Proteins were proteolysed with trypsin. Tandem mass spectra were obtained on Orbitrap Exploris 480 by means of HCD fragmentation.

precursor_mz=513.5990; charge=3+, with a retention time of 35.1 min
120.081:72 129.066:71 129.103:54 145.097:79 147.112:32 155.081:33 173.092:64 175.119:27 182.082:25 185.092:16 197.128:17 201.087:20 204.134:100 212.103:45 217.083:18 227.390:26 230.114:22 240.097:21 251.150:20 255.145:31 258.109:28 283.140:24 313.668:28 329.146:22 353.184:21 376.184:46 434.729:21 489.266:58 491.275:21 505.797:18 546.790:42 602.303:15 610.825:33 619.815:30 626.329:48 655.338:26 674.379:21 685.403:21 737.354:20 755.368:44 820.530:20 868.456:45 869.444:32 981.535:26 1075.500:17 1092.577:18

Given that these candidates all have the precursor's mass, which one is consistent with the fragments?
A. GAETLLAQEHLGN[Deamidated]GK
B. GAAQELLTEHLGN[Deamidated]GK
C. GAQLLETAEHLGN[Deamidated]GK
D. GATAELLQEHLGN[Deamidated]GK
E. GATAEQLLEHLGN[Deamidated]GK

The answer is E. Matched b and y ions by option: 10 for A, 9 for B, 9 for C, 12 for D and 16 for E.

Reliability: 98%
Peak assignments: y1 = 147.112, y2 = 204.134, y4 = 376.184, y5 = 489.266, y6 = 626.329, y6^2+ = 313.668, y7 = 755.368, y8 = 868.456, y8^2+ = 434.729, y9 = 981.535, y9^2+ = 491.275, y11^2+ = 619.815, y12^2+ = 655.338, b2 = 129.066, b3 = 230.114, b12^2+ = 610.825, y1-H2O = 129.103, y7-H2O = 737.354, y10-NH3 = 1092.577, y10-NH3^2+ = 546.790, b3-H2O = 212.103, b4-H2O = 283.140, b12-NH3^2+ = 602.303, int(AT-CO) = 145.097, int(AT-H2O) = 155.081, int(AT) = 173.092, int(AE) = 201.087, int(EQ-H2O) = 240.097, int(HL) = 251.150, int(EQ) = 258.109, int(AEQ) = 329.146